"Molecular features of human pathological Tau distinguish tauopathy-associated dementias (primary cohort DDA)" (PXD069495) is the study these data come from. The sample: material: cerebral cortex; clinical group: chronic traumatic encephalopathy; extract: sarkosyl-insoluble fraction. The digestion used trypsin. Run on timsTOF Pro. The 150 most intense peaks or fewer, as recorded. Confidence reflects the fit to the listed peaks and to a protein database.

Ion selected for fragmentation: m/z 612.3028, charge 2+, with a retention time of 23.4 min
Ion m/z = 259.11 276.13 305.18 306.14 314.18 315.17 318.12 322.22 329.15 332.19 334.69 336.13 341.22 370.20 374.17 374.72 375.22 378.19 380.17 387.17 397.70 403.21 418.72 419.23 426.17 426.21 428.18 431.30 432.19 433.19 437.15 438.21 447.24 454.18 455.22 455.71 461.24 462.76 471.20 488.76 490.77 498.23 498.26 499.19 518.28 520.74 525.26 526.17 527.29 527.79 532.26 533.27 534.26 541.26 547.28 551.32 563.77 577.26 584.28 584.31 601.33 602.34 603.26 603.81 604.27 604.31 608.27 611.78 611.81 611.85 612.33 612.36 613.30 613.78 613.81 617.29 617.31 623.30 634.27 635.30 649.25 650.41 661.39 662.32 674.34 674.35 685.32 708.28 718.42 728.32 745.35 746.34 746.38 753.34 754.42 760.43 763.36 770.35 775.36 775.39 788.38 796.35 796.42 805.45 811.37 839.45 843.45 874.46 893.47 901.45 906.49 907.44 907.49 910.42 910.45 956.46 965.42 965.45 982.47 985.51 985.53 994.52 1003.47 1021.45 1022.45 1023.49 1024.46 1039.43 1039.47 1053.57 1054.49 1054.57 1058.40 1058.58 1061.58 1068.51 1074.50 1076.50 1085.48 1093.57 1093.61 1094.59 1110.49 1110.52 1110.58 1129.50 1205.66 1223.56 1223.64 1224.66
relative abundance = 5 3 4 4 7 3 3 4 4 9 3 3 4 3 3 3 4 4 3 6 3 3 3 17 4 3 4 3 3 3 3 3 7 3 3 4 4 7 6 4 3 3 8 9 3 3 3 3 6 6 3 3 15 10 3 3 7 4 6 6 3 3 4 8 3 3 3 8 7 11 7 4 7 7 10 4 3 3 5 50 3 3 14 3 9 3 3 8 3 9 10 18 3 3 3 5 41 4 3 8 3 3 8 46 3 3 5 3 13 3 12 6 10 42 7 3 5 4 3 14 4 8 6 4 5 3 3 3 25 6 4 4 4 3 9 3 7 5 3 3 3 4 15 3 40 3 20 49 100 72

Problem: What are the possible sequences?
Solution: LAEFQTDSQGK (99%)

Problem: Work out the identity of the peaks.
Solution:
635.30,y6+
910.42,y8+
763.36,y7+
1039.47,y9+
746.34,y7-NH3+
419.23,y4+
534.26,y5+
745.35,y7-H2O+
332.19,y3+
1022.45,y9-NH3+
455.71,y8++
617.29,y6-H2O+
1021.45,y9-H2O+
461.24,b4+
1110.52,y10+

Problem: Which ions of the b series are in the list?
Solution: b4.

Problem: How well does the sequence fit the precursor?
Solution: Theoretical m/z = 612.2988, thus error = +6.6 ppm.

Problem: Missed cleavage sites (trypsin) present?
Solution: None.